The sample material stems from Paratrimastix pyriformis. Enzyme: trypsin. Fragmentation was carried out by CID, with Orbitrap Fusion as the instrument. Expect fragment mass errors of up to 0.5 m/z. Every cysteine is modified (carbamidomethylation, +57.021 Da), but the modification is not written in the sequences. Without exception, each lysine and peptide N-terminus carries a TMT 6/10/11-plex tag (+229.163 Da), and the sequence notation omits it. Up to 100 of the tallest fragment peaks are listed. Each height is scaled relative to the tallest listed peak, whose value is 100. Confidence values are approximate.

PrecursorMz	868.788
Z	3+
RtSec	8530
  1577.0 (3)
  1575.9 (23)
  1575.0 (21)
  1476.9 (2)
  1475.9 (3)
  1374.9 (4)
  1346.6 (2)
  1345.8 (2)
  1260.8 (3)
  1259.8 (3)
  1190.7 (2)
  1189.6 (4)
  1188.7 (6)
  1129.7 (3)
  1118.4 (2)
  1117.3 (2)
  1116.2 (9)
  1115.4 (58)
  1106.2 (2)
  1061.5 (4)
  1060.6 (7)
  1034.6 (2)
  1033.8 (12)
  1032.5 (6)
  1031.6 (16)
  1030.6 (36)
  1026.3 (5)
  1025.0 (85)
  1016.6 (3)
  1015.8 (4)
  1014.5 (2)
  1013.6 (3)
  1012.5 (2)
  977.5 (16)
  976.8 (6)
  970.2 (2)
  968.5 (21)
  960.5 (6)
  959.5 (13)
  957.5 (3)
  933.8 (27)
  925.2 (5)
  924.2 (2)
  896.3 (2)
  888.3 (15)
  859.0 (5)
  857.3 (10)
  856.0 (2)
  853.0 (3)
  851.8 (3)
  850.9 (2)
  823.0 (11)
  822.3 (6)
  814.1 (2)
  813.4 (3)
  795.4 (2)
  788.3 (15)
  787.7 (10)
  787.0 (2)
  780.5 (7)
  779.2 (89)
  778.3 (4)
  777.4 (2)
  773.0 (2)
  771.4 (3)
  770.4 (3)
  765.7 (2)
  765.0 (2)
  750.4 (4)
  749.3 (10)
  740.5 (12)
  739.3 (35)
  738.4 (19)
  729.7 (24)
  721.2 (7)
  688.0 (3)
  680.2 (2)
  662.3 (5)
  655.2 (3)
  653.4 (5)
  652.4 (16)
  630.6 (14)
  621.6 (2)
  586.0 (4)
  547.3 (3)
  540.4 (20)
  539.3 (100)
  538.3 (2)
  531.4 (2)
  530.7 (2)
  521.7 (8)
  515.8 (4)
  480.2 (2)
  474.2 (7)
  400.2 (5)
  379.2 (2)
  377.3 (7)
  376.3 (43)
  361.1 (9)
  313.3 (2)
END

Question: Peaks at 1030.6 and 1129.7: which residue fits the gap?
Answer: Gap: 99.1 | Match: valine (V) | Residue mass: 99.1

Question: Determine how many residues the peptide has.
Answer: 19 amino acid residues.

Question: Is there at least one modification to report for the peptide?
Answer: No, none to report.

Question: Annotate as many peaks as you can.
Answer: y1 +K = 376.3, y2 +Y = 539.3, y3 +L = 652.4, y4 +S = 739.3, y6 +CM = 1030.6, y6 2+ = 515.8, y7 +V = 1129.7, b2 +AV = 400.2, b3 +F = 547.3, b4 +D = 662.3, b5 +S = 749.3, b7 +PL = 959.5, b8 +T = 1060.6, b9 +Q = 1188.7, b10 +A = 1259.8, b10 2+ = 630.6, b11 2+ +D = 688.0, b12 +T = 1475.9, b12 2+ = 738.4, b13 2+ +V = 788.3, b15 2+ +CM = 933.8, b17 2+ +SL = 1033.8, b18 2+ +Y = 1115.4, y6-H2O = 1012.5, b13-H2O 2+ = 779.2, b17-H2O 2+ = 1025.0, y1 13C = 377.3, y2 13C = 540.4, y3 13C = 653.4, y4 13C = 740.5, b5 13C = 750.4, b7 13C = 960.5, y6 13C = 1031.6, b8 13C = 1061.5, b9 13C = 1189.6, b12 13C = 1476.9

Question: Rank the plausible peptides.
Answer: AVFDSPLTQADTVCMSLYK
ID confidence: 99%
Other contenders: none

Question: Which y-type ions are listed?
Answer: y1, y2, y3, y4, y6 and y7.

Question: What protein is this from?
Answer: Pre-rRNA-processing protein TSR1 (PAPYR_7241, A0ABQ8UDH2), residues 571 to 589.